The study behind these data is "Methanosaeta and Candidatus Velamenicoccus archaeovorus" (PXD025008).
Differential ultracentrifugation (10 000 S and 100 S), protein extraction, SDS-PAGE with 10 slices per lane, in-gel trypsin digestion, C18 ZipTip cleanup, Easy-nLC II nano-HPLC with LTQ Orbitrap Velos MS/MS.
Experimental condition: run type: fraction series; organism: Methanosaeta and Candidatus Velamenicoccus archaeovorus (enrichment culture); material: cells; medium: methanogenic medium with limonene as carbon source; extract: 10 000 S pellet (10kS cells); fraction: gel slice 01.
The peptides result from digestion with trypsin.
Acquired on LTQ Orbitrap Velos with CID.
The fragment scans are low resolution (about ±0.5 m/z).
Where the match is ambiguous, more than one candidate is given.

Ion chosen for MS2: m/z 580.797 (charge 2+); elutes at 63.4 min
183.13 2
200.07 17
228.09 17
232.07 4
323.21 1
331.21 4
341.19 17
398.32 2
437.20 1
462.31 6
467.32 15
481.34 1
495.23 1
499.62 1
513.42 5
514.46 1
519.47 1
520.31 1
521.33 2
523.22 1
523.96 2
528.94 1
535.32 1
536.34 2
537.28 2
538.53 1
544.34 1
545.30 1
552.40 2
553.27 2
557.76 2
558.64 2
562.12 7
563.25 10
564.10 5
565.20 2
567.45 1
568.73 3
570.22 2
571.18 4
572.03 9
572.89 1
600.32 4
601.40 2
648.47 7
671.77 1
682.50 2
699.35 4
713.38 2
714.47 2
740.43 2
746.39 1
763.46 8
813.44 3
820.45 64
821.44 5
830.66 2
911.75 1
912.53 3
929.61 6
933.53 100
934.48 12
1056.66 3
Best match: NIIGDWMVGR (confidence 99%)
Theoretical neutral mass: 1159.5808 Da
Cleavages seen: 8 of 9
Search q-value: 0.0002
Order not fixed by the main ion series: G9-R10
Interpreted peaks: 232.07 (y2), 331.21 (y3), 462.31 (y4), 648.47 (y5), 763.46 (y6), 820.45 (y7), 933.53 (y8), 467.32 (y8^2+), 523.96 (y9^2+), 228.09 (b2), 341.19 (b3), 513.42 (b5), 699.35 (b6), 830.66 (b7), 929.61 (b8), 682.50 (b6-17), 813.44 (b7-17), 912.53 (b8-17), 200.07 (a2), 572.03 (precursor-18^2+), 514.46 (b5 isotope), 821.44 (y7 isotope), 934.48 (y8 isotope)